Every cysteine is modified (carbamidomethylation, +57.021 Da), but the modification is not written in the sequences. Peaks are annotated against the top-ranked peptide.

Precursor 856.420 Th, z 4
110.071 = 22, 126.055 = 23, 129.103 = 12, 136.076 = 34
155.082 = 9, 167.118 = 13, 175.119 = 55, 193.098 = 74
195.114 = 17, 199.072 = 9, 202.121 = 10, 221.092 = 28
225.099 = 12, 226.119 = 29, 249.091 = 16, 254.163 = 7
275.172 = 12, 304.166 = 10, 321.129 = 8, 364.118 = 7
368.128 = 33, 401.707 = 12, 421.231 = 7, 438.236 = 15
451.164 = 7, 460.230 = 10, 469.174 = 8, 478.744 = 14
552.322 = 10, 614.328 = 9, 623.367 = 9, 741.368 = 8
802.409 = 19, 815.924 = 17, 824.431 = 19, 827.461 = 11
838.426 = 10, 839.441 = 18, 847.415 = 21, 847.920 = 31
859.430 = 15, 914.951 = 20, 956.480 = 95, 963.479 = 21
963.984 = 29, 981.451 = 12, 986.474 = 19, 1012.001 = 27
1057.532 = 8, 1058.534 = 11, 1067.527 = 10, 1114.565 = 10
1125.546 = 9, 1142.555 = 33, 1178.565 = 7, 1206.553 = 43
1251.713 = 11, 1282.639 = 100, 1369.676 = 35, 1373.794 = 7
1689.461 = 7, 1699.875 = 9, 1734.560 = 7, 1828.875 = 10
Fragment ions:
175.119  y1 +R
304.166  y2 +E
802.409  y8
401.707  y8^2
859.430  y9 +G
956.480  y10 +P
478.744  y10^2
1057.532  y11 +T
1282.639  y14 +PGA
1369.676  y15 +S
1828.875  y20
914.951  y20^2
963.479  y21^2 +P
1012.001  y22^2 +P
221.092  b2 +GY
368.128  b3 +M(+15.99)
469.174  b4 +T
981.451  b8
1206.553  b10 +PQ
451.164  b4-18
1142.555  b10-64
193.098  a2
1178.565  a10
155.082  int PG
167.118  int PP-28
195.114  int PP
225.099  int HS
226.119  int PQ
249.091  int M(+15.99)T
254.163  int RP
364.118  int M(+15.99)TD
460.230  int PPGAH
614.328  int PQPPPP
110.071  immonium H
136.076  immonium Y
963.984  y21^2 13C
Putative IDs:
#1 GYM(+15.99)TDLQRPQPPPPPPGAHSPGATPGPGTATAER - 90%
Formula: C148H228N44O48S | Theoretical neutral mass: 3421.6473 Da | Cleavages seen: 16 of 33 | Protein match: Synapsin-1 (SYN1, P17600) | Location: 20-53 | Organism: Homo sapiens | Residues the ladder does not order: G1-Y2, D5-R8, P9-Q10, P15-H19, P21-A23, P27-A32

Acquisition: The origin of the sample is Homo sapiens. The sample: clinical group: histologically normal; time: adult; material: frontal cortex; extract: SDS-PAGE gel protein fractionation; method: gel fractionation, LTQ Orbitrap Elite; fraction: 10. Fragmentation | HCD.